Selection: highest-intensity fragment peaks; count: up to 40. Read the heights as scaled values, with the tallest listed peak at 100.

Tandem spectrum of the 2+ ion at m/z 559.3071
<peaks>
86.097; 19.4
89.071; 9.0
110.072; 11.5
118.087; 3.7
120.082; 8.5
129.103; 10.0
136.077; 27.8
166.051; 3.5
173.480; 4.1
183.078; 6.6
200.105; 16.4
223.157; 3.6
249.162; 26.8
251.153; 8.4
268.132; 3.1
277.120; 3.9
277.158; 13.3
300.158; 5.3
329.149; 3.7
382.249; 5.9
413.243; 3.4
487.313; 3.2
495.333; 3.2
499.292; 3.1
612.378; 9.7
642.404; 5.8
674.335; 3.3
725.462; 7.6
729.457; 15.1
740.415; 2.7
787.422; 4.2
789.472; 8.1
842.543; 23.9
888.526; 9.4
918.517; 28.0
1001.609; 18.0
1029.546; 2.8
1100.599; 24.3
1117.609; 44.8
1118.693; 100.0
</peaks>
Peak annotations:
* 382.249 = y3
* 495.333 = y4
* 642.404 = y5
* 789.472 = y6
* 918.517 = y7
* 200.105 = b2
* 329.149 = b3
* 1029.546 = y8-NH3
* 183.078 = b2-NH3
* 1117.609 = precursor
* 86.097 = immonium L/I
* 110.072 = immonium H
* 120.082 = immonium F
Rank 1: AQEFFLHLI
ID confidence: 0.99
Next best: n/a
Mods: none
Precursor error: +2.6 ppm
Backbone bonds with an ion: 5 of 8
Species: Homo sapiens
Likely interfering peptide: YLLGELKALV [z=2] - y1 118.087, b2 277.158, y7 729.457, y8 842.543, b8 888.526, b9 1001.609

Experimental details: The sample analysed here came from Homo sapiens. The peptides went into the measurement without being digested by a protease. Acquisition instrument: Orbitrap Fusion.